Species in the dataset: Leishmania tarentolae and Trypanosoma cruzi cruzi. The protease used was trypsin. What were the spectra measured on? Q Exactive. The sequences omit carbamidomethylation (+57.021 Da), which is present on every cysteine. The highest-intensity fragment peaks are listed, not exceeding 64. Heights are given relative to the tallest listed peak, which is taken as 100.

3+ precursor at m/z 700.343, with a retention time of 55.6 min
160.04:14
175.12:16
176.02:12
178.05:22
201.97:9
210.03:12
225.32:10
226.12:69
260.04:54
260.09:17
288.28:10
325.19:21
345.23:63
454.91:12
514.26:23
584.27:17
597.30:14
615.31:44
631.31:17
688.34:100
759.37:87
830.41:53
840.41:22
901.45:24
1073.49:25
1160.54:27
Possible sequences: {"NKEAATPQVSGDAAAGGNDGLR": 0.99}
Molecular formula: C84H139N29O34
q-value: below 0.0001
Source protein: tRNA/rRNA methyltransferase SpoU type domain-containing protein (LtaPh_2418100, A0A640KIY7)
Residues: 390-411
Precursor neutral mass: 2098.007 Da
Order taken from the database: N1-A5, P7-Q8, G11-D12, G17-D19, G20-L21
Fragment annotation: 175.12 y1, 226.12 b2-NH3, 260.09 SGD internal, 325.19 PQV internal, 345.23 y3, 514.26 b5, 584.27 PQVSGD internal, 597.30 b6-H2O, 615.31 b6, 631.31 y6, 688.34 y7, 759.37 y8, 830.41 y9, 840.41 b8, 901.45 y10, 1073.49 y12, 1160.54 y13